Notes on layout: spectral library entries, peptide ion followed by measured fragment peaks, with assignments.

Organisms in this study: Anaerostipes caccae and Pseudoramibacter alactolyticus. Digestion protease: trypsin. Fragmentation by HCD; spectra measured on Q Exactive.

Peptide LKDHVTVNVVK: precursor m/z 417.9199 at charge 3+
87.056 7 imm(N)
87.100 7
88.040 7 imm(D)
98.072 6
100.076 5
101.071 19
101.108 4 imm(K)
102.055 5
110.072 21 imm(H)
114.066 5
115.050 4
115.087 5
116.071 5
116.082 4
117.066 7
120.081 27
128.082 8
129.066 6
129.102 100 y1-H2O
130.061 5
130.086 26 y1-NH3
131.071 4
131.081 5
132.077 7
136.076 20
143.081 4
143.118 8
147.113 36 y1
152.071 5
157.134 5
158.093 9
159.077 4
169.085 4
171.113 4
173.129 7 y3++
175.119 11
186.124 6
199.108 6
199.181 6
200.140 20
201.124 7
214.119 7
217.118 5
228.134 7
233.165 6
235.120 5
246.182 11 y2
253.094 10
283.176 5
313.186 7 internal VNV
315.167 6 internal TVN
414.233 5 internal VTVN
454.250 7 b8++
459.290 6 y4
460.232 4
466.275 4 a4
494.274 11 b4
559.308 13
569.832 9 y10++
608.353 13
659.408 12 y6
666.317 5
706.407 6
907.491 7 b8
P(correct): 0.99

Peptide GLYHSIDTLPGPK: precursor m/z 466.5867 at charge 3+
101.071 5
102.055 9
110.072 34 imm(H)
116.071 4
119.049 4
120.081 11
127.087 4 internal PG-CO
129.102 42 y1-H2O
130.087 13 y1-NH3
136.076 53 imm(Y)
143.118 74 a2
147.113 21 y1
155.082 12 internal PG
157.134 4
166.061 6
169.085 4
171.113 10 b2
173.129 8 internal SI-CO
175.120 6
181.098 6
185.164 5
186.124 5
187.145 5
189.087 34
199.181 4
199.624 15 y4++
201.123 5 internal SI
204.134 11
207.114 4
225.098 5 internal HS
226.155 6 y2-H2O
244.166 34 y2
270.148 6
273.134 8 internal YH-CO
275.170 13
284.103 6
301.130 32 internal YH
301.186 27 y3
322.183 10
324.101 4
388.161 7 internal YHS
388.254 9
398.240 100 y4
404.225 6
471.238 6 b4
489.740 5
501.342 5
511.319 6 y5
523.782 7 y10-H2O++
532.791 9 y10++
539.289 4
558.266 8 b5
596.802 5
605.314 5 y11-H2O++
612.368 9 y6
614.316 4 y11++
616.269 8
699.307 4
727.399 13 y7
786.374 8 b7
869.422 10 b8-H2O
887.414 8 b8
927.518 17 y9
928.505 8
P(correct): 0.99

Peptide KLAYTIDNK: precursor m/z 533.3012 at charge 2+
84.045 2
84.081 91 imm(K-NH3)
86.097 22 imm(L/I)
101.071 4
101.108 8 a1
102.055 4
110.072 4
120.081 7
129.102 100 y1-H2O
130.086 6 y1-NH3
136.076 7 imm(Y)
147.113 14 y1
155.118 5
157.133 2
159.113 5
169.097 2
175.119 4
181.096 2
183.112 3
185.128 3
187.108 3
187.143 3
197.165 9
201.123 9
207.113 4
209.093 4
212.102 2
215.139 3
221.086 2
224.175 4 b2-H2O
225.159 4 b2-NH3
226.118 9
229.119 5
235.107 3
242.186 5 b2
244.128 6 y2-NH3
261.156 27 y2
295.213 2 b3-H2O
296.194 2 b3-NH3
313.222 3 b3
318.145 4 internal AYT-H2O
323.135 3
330.167 2 internal TID
336.153 5 internal AYT
341.147 3
359.153 2 y3-NH3
376.182 9 y3
431.227 4
448.289 3 a4
449.241 3 internal LAYT
469.292 2
476.287 2 b4
479.198 2
489.263 5 y4
493.229 3 internal YTID
524.783 3 prec-NH3++
590.316 7 y5
753.381 8 y6
805.433 5
806.417 2
824.414 21 y7
919.470 2
920.470 3 y8-NH3
937.499 14 y8
P(correct): 0.99